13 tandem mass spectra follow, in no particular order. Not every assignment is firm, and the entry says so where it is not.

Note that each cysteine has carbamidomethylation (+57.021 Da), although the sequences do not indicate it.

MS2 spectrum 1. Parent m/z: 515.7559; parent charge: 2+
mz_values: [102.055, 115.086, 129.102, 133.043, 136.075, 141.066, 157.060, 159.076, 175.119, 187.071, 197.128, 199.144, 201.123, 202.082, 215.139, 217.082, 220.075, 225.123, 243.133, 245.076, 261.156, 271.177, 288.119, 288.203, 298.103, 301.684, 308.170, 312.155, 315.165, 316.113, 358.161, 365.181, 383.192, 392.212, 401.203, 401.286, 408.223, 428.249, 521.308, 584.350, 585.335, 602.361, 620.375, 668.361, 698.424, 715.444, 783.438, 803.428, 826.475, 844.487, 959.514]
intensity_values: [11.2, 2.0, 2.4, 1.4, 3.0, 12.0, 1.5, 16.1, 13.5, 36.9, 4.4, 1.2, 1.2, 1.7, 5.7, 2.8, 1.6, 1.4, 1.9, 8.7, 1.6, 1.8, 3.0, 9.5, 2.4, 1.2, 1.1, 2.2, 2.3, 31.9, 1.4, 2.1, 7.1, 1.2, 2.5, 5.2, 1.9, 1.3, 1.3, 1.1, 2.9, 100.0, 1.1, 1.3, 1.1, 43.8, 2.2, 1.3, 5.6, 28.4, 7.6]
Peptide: CSYVLFNK
Match confidence: high, 85%
Cleavages seen: 5 of 7
Peak assignments: y1-H2O+ (129.102), a1+ (133.043), imm Y (136.075), a2+ (220.075), y2+ (261.156), y3+ (408.223), y4+ (521.308), y5+ (620.375), y6+ (783.438)

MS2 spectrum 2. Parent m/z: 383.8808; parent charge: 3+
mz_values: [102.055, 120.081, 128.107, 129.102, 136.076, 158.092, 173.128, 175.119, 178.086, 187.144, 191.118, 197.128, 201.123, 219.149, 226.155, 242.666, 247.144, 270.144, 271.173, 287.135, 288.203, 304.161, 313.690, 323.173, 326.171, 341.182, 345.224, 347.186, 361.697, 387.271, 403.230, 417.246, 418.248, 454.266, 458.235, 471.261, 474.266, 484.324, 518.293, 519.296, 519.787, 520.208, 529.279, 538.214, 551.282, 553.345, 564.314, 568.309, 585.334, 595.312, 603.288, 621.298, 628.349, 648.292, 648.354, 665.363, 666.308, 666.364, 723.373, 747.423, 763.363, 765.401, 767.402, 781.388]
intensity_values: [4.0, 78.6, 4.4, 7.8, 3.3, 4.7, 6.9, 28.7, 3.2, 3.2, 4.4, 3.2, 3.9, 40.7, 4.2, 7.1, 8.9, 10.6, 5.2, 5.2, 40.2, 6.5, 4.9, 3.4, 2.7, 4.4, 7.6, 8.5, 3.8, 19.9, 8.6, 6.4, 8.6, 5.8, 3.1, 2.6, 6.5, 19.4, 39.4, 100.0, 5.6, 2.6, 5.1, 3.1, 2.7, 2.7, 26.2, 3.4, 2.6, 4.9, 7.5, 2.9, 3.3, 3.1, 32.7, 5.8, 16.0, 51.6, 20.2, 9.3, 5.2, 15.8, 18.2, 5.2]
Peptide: KPDLN[Ammonia-loss]DPVLR
Match confidence: low, 55%
Peak assignments: y1-NH3+ (158.092), y1+ (175.119), b2+ (226.155), y4++ (242.666), y2-NH3+ (271.173), y2+ (288.203), b3-H2O+ (323.173), internal PDL (326.171), b3+ (341.182), y3+ (387.271), b4+ (454.266), y4+ (484.324), internal PDLN[Ammonia-loss]D (538.214), b5+ (551.282), b6-H2O+ (648.292), b6+ (666.308), b7+ (763.363)

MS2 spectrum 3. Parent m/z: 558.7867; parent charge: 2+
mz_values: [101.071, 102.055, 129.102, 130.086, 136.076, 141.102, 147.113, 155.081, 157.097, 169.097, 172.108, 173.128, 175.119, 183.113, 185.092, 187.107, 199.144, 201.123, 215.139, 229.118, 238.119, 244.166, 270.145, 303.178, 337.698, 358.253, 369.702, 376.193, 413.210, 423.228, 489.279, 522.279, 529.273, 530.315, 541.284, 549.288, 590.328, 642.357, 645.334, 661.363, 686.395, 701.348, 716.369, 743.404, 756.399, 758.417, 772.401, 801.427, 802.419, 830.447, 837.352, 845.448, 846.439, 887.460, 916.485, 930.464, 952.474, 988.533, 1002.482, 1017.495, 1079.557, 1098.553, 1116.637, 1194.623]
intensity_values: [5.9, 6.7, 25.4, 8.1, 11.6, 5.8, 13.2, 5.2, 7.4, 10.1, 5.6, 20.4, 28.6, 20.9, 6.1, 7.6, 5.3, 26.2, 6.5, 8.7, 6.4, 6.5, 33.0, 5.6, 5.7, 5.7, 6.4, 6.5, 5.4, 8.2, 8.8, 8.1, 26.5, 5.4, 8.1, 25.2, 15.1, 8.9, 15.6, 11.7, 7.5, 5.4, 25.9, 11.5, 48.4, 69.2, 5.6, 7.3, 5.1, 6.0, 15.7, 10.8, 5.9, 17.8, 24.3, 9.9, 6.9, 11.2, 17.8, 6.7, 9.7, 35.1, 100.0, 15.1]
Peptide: LDGSTLPEQR picked at isotope +1
Match confidence: high, 90%
Cleavages seen: 7 of 9
Peak assignments: imm Q (101.071), imm E (102.055), y1+ (175.119), a2+ (201.123), b2+ (229.118), y2+ (303.178), y4+ (529.273), precursor-H2O++ (549.288), y5+ (642.357), y6+ (743.404), y8+ (887.460), y9+ (1002.482)

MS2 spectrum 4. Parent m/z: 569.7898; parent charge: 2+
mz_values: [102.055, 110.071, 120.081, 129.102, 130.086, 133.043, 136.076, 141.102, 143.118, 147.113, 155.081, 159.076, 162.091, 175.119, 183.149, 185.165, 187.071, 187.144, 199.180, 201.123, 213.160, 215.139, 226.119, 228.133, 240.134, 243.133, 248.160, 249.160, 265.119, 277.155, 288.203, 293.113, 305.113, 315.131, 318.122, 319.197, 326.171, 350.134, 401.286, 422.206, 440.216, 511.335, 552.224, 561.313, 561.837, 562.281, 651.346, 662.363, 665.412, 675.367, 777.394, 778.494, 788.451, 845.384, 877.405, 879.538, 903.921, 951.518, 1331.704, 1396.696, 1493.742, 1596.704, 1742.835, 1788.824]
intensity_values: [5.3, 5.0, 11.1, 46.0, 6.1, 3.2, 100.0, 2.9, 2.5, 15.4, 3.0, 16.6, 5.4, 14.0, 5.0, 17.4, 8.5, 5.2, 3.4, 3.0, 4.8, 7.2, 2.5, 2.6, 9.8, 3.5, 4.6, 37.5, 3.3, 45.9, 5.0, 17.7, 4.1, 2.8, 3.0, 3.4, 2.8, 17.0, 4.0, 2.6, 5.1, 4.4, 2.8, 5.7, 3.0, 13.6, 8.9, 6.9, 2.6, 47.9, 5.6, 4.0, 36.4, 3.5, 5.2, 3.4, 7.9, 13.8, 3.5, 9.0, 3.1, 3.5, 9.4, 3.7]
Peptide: DAYLLNEATK picked at isotope +1
Match confidence: high, 90%
Cleavages seen: 7 of 9
Peak assignments: imm E (102.055), y1-H2O+ (129.102), y1-NH3+ (130.086), imm Y (136.076), y1+ (147.113), a2+ (159.076), b2+ (187.071), internal LN (228.133), y2+ (248.160), internal YL-CO (249.160), internal YL (277.155), internal NEA (315.131), y3+ (319.197), b3+ (350.134), y5+ (562.281), y6+ (675.367), y7+ (788.451), y8+ (951.518)

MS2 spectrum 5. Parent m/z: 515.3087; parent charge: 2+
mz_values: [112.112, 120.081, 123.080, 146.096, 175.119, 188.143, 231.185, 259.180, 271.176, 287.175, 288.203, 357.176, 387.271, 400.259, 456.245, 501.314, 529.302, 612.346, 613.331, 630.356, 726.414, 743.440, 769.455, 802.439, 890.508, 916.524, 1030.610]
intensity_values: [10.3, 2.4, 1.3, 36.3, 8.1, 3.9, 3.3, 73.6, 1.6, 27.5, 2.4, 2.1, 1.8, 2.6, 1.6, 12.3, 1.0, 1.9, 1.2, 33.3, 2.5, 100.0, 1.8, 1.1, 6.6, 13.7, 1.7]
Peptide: [Delta:H(2)C(2)]-IFLENVIR
Match confidence: high, 85%
Cleavages seen: 7 of 7
Peak assignments: a1+ (112.112), imm F (120.081), y1+ (175.119), a2+ (259.180), y2-NH3+ (271.176), b2+ (287.175), y2+ (288.203), internal LEN (357.176), y3+ (387.271), b3+ (400.259), internal LENV (456.245), y4+ (501.314), b4+ (529.302), y5-H2O+ (612.346), y5-NH3+ (613.331), y5+ (630.356), y6-NH3+ (726.414), y6+ (743.440), y7+ (890.508)

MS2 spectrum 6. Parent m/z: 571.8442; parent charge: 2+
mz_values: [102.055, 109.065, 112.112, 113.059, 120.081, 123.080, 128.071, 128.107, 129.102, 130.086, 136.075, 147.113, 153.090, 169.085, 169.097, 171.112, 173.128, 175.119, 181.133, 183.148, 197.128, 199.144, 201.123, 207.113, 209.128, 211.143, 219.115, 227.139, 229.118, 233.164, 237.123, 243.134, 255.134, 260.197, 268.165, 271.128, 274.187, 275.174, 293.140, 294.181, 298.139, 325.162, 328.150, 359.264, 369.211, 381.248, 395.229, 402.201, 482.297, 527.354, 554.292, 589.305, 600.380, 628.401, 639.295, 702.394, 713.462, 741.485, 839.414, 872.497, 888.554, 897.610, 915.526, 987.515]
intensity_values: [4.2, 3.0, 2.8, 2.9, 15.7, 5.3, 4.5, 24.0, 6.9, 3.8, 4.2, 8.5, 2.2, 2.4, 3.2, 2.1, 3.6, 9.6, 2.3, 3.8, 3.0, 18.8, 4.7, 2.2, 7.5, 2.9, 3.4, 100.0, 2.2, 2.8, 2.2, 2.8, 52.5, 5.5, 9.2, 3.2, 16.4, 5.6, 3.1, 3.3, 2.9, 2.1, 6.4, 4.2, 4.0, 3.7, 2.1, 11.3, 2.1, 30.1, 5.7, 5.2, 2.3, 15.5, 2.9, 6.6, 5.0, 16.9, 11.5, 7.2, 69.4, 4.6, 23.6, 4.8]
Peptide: [Delta:H(2)C(2)]-EVFLTPAVLK
Match confidence: high, 85%
Cleavages seen: 7 of 9 | Protein: Protein mago nashi homolog (LOC104212926, A0A1U7VFI2) | Residues: 54-63
Peak assignments: imm E (102.055), imm F (120.081), a1+ (128.071), y1-H2O+ (129.102), y1-NH3+ (130.086), y1+ (147.113), internal PA (169.097), internal AV (171.112), a2+ (227.139), b2-H2O+ (237.123), b2+ (255.134), y2+ (260.197), internal PAV (268.165), y3+ (359.264), internal TPAV (369.211), internal PAVL (381.248), b3+ (402.201), y5+ (527.354), y6+ (628.401), y7+ (741.485), y8+ (888.554)

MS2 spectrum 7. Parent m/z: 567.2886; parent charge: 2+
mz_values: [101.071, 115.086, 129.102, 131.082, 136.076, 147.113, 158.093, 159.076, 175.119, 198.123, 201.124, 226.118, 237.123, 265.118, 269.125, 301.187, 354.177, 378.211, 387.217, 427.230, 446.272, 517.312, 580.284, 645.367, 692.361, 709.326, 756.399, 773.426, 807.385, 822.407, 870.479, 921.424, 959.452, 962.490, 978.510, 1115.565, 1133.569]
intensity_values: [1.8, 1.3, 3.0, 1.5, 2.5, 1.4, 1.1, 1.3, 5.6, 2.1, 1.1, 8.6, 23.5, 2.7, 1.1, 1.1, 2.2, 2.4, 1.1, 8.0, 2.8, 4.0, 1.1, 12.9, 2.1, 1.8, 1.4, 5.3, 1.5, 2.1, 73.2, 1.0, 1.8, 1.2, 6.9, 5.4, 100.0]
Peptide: [Delta:H(2)C(2)]-ERIEQYNR
Match confidence: very low, 25%
Peak assignments: imm Q (101.071), imm Y (136.076), y1-NH3+ (158.093), y1+ (175.119), y4+ (580.284), y5+ (709.326), y6+ (822.407), b7+ (959.452), y7+ (978.510), precursor+ (1133.569)

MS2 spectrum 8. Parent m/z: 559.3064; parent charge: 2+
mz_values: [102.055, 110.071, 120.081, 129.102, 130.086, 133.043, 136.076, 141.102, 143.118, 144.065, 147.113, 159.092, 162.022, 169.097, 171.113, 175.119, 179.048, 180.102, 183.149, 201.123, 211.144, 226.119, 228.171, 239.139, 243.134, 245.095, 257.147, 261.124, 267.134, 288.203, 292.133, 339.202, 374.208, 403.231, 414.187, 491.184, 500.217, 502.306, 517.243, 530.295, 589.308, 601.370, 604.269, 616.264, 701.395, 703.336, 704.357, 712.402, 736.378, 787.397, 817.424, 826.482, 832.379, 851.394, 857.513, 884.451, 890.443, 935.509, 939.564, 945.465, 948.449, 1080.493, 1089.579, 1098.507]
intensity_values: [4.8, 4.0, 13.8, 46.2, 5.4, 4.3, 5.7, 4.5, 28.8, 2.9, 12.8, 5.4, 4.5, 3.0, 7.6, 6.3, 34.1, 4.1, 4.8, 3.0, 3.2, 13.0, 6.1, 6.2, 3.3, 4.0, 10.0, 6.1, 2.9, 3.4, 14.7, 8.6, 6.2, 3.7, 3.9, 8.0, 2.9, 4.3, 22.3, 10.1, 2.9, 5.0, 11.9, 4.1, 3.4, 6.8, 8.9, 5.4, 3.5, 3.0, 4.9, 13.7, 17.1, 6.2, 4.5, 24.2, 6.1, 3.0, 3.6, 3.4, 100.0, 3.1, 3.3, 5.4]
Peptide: VKPYLPQIC
Match confidence: high, 95%
Cleavages seen: 4 of 8
Peak assignments: imm C(cam) (133.043), imm Y (136.076), y1+ (179.048), b2-NH3+ (211.144), b2+ (228.171), y2+ (292.133), y4-NH3+ (500.217), y4+ (517.243), b5+ (601.370), b7+ (826.482), y7+ (890.443), b8+ (939.564)

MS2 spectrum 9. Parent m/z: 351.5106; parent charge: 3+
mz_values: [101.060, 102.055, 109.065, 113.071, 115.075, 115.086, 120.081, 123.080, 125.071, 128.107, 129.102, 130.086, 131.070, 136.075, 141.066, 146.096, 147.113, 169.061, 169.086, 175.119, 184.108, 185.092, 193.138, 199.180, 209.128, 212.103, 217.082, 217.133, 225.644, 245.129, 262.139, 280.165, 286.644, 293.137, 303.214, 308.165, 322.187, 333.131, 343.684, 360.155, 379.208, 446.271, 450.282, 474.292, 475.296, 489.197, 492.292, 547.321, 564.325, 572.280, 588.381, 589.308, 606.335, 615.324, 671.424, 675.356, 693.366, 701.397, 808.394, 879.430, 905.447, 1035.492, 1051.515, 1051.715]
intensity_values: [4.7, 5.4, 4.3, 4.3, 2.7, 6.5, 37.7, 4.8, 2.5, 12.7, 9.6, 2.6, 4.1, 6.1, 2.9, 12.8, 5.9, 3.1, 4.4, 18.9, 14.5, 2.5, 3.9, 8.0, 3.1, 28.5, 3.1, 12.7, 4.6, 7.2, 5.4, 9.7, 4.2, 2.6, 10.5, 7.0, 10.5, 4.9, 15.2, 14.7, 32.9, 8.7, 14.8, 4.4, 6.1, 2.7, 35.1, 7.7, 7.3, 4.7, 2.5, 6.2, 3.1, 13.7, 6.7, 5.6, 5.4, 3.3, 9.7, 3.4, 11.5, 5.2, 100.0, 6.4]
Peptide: [Delta:H(2)C(2)]-FADENFKR
Match confidence: high, 85%
Cleavages seen: 7 of 7
Peak assignments: imm E (102.055), imm F (120.081), a1+ (146.096), y1+ (175.119), a2+ (217.133), y3++ (225.644), b2+ (245.129), y2+ (303.214), b3+ (360.155), y3+ (450.282), b4+ (489.197), y4+ (564.325), y5-H2O+ (675.356), y5+ (693.366), y6+ (808.394), y7+ (879.430)

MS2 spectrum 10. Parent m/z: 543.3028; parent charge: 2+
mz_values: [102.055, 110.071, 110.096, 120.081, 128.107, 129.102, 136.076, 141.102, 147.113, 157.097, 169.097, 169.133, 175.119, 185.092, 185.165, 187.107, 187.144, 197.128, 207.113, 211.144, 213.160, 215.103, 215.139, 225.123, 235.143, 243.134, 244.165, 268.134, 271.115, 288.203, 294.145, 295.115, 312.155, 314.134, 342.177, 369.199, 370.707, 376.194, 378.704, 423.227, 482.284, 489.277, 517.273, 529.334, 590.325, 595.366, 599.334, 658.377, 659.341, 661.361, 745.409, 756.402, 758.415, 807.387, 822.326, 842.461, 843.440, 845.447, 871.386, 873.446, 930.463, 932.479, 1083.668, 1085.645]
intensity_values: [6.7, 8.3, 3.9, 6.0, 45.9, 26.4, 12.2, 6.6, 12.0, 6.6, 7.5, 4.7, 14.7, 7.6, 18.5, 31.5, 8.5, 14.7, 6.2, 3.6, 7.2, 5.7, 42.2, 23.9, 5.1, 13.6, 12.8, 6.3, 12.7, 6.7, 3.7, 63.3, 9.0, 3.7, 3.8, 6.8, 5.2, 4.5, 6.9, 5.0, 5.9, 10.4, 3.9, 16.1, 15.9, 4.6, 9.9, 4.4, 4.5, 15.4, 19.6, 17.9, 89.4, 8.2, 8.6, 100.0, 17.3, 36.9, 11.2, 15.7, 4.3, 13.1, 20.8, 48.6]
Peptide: ELPSEPITAK picked at isotope +1
Match confidence: high, 90%
Cleavages seen: 5 of 9
Peak assignments: a1+ (102.055), y1-H2O+ (129.102), y1+ (147.113), a2+ (215.139), b2-H2O+ (225.123), b2+ (243.134), internal PSE (314.134), y5+ (529.334), y6+ (658.377), y7+ (745.409), y8+ (842.461)

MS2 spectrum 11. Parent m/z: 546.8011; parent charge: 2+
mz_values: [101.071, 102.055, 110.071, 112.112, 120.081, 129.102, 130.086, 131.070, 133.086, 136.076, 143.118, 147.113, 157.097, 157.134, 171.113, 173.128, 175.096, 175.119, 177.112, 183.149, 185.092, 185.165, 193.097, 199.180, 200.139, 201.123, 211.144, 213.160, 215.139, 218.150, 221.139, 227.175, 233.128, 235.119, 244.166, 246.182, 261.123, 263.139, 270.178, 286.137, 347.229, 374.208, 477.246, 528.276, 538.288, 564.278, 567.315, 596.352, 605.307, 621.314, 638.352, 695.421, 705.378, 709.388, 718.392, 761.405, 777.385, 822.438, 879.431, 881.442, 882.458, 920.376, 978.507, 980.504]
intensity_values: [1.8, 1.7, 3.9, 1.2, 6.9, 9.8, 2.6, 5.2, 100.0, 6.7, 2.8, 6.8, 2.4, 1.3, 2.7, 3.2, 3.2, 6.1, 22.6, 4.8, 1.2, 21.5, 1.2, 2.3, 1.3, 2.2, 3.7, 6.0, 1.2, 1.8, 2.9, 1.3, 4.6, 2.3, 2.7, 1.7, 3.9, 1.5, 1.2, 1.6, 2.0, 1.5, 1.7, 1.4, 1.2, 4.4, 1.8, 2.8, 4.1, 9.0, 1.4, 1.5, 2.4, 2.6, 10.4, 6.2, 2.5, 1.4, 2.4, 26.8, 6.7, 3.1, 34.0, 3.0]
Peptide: LPYLQCVAK picked at isotope +1
Match confidence: low, 50%
Other candidates: LPYIQCVAK picked at isotope +1 - low, 50%
Mass alone cannot separate the I and L versions.
Peak assignments under the best match: imm Q (101.071), y1-H2O+ (129.102), y1-NH3+ (130.086), imm Y (136.076), y1+ (147.113), a2+ (183.149), y2-H2O+ (200.139), y2-NH3+ (201.123), b2+ (211.144), y2+ (218.150), b3+ (374.208), y4+ (477.246), y5+ (605.307), y6+ (718.392), y8+ (978.507)

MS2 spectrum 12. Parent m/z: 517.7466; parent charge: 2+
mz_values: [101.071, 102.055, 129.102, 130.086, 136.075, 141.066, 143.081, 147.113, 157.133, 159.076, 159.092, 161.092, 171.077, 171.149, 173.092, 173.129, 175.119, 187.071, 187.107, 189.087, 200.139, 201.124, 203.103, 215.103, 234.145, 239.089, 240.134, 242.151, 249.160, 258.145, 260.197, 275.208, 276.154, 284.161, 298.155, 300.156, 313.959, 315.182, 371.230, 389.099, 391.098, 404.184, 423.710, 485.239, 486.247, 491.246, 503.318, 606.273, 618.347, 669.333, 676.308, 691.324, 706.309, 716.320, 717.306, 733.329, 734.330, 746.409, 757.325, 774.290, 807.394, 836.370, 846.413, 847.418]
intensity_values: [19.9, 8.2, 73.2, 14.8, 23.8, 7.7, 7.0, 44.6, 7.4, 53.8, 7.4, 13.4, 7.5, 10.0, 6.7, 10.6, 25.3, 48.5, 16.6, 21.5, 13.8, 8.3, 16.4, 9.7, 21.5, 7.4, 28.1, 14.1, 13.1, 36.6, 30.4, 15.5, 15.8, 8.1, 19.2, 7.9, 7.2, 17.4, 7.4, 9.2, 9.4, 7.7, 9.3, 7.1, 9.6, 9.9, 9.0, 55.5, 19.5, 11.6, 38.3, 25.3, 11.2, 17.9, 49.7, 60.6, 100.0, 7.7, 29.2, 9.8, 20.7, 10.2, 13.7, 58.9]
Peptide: DALQDQESK picked at isotope +1
Match confidence: very high, 99%
Cleavages seen: 6 of 8
Peak assignments: imm Q (101.071), imm E (102.055), y1-H2O+ (129.102), y1-NH3+ (130.086), y1+ (147.113), a2+ (159.076), b2+ (187.071), y2+ (234.145), b3+ (300.156), internal LQDQ (485.239), y4+ (491.246), y5+ (606.273), y6-H2O+ (716.320), y6-NH3+ (717.306), y6+ (734.330), y7+ (847.418)

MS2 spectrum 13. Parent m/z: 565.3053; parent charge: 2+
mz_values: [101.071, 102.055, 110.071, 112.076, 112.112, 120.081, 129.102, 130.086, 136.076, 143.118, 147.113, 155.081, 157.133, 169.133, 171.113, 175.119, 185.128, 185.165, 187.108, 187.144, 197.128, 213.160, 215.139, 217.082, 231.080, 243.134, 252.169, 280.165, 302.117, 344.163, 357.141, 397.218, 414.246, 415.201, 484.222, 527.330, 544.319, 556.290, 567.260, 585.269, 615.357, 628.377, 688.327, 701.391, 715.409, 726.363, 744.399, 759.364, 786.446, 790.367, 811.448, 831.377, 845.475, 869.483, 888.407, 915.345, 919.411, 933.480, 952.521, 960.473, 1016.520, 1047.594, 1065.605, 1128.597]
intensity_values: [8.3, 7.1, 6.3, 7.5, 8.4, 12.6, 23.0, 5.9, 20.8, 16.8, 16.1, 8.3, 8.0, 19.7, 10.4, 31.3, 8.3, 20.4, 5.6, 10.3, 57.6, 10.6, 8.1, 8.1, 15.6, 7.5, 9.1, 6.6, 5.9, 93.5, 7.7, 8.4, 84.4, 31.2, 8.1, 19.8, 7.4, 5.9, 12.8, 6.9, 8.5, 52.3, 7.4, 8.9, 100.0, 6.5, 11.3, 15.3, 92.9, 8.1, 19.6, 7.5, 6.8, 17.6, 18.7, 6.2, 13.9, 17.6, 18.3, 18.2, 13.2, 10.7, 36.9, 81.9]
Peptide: [Delta:H(2)C(2)]-LGM[Oxidation]ASTIPAAR
Match confidence: high, 85%
Cleavages seen: 7 of 10 | Protein: Small ribosomal subunit protein uS4c (rps4, Q3C1H5) | Residues: 98-108
Peak assignments: a1+ (112.112), a2+ (169.133), y1+ (175.119), internal TI-CO (187.144), b2+ (197.128), internal TI (215.139), b3-CH4SO+ (280.165), b3+ (344.163), y4-NH3+ (397.218), y4+ (414.246), b4+ (415.201), b5-H2O+ (484.222), y5+ (527.330), b6-H2O+ (585.269), y6+ (628.377), y7+ (715.409), y8+ (786.446), y9-CH4SO+ (869.483), y9+ (933.480)

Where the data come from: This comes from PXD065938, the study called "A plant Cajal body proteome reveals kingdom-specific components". Sample from Nicotiana benthamiana. For digestion, trypsin was used. Multiply charged fragments may be listed at their singly charged m/z, since the data were charge-deconvoluted.